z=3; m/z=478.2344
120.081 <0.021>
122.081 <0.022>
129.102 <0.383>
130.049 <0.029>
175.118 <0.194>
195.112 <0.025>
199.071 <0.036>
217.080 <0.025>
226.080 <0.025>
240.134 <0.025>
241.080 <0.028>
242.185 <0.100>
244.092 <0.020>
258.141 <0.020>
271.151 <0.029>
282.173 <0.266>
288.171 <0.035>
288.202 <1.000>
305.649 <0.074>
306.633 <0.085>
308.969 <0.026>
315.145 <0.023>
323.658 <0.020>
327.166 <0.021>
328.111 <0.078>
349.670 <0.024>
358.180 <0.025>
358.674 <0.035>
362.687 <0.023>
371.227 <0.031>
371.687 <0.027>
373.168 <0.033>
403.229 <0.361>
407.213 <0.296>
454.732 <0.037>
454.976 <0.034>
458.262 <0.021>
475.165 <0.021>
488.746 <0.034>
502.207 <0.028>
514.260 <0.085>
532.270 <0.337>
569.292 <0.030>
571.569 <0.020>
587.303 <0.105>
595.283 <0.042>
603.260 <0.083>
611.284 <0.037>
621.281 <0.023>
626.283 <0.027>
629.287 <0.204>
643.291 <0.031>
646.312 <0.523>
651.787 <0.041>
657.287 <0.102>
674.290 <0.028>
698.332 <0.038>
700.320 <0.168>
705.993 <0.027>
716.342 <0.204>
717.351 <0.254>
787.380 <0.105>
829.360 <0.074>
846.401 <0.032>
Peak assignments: 175.118 is y1 | 288.202 is y2 | 403.229 is y3 | 532.270 is y4 | 646.312 is y5 | 323.658 is y5(2+) | 717.351 is y6 | 846.401 is y7 | 242.185 is b2 | 371.227 is b3 | 458.262 is b4 | 587.303 is b5 | 716.342 is b6 | 358.674 is b6(2+) | 787.380 is b7 | 514.260 is y4-H2O | 629.287 is y5-NH3 | 315.145 is y5-NH3(2+) | 700.320 is y6-NH3 | 829.360 is y7-NH3 | 651.787 is y11-NH3(2+) | 569.292 is b5-H2O | 698.332 is b6-H2O | 349.670 is b6-H2O(2+) | 621.281 is b11-NH3(2+) | 199.071 is int. ES-H2O | 217.080 is int. ES | 226.080 is int. NE-H2O | 244.092 is int. NE | 475.165 is int. ESEE
Candidates: {"LKESEEANEDLR": "95%"}
Mods: none | Calculated mass: 1431.6842 Da | Intensity explained: 66% | Backbone bonds with an ion: 10 of 11 | Source protein: Golgin subfamily B member 1 (GOLGB1, Q14789) | Location: 2576-2587 | Neutral mass: 1431.681 Da

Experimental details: Biological source: Homo sapiens. enzyme=trypsin. MS2 fragmentation method: HCD.